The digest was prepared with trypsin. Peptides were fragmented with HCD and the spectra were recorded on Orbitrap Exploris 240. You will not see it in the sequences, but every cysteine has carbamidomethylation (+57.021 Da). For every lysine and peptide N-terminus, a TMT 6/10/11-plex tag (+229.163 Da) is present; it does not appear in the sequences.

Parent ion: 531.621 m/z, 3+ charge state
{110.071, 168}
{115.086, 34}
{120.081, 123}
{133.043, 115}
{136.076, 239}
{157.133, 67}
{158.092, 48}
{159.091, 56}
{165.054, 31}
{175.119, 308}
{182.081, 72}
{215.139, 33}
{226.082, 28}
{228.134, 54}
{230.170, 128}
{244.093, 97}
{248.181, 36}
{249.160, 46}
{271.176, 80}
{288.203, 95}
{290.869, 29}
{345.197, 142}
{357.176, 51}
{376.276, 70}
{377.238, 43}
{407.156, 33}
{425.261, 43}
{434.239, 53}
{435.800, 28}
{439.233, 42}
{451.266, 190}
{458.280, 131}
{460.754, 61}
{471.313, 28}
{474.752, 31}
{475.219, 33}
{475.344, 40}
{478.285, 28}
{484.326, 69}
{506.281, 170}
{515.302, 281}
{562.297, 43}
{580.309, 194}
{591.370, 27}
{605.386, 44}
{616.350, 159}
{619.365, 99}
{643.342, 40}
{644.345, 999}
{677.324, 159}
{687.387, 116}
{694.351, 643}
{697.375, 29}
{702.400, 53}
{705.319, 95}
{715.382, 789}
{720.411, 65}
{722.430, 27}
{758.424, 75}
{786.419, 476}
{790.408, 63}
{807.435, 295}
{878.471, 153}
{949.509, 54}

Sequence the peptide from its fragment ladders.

At charge 3+, a precursor m/z of 531.621 gives a neutral mass of 1591.841 Da.

y ladder, read from the C-terminal end, beginning with water plus a proton (19.018):
y1 175.119: +156.101 = R
y2 288.203: +113.084 = L/I
y3 451.266: +163.063 = Y
y4 580.309: +129.043 = E
y5 694.351: +114.042 = N
y6 807.435: +113.084 = L/I
y7 878.471: +71.036 = A
y8 949.509: +71.038 = A
From the final y ion to the full peptide (MH+): 643.34 = a stretch of undetermined residues

Stepping through the b ions from the N-terminus, beginning from a proton (1.007):
b1 345.197: +344.190 = D with the terminal +229.16
b2 458.280: +113.083 = L/I
b3 515.302: +57.022 = G
b4 644.345: +129.043 = E
b5 715.382: +71.037 = A
b6 786.419: +71.037 = A

For the matched peptide, DLGEAALNEYLR, the calculated mass is 1591.841 Da. These steps cannot tell L from I.

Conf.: near certain, 99%
Matched peaks: b4 644.345; b5 715.382; y5 694.351; b6 786.419; y1 175.119; y6 807.435; b3 515.302; imm Y 136.076; y4 580.309; y3 451.266; y5-NH3 677.324; a4 616.350; y7 878.471; b1 345.197; b2 458.280; cleaved tag 230.170; a5 687.387; internal NE 244.093; y2 288.203; y2-NH3 271.176; a6 758.424; y6-NH3 790.408; internal LN 228.134; y8 949.509; y3-NH3 434.239; internal LNE 357.176; y1-NH3 158.092; y4-H2O 562.297; internal NEY 407.156; b5-H2O 697.375; internal NE-H2O 226.082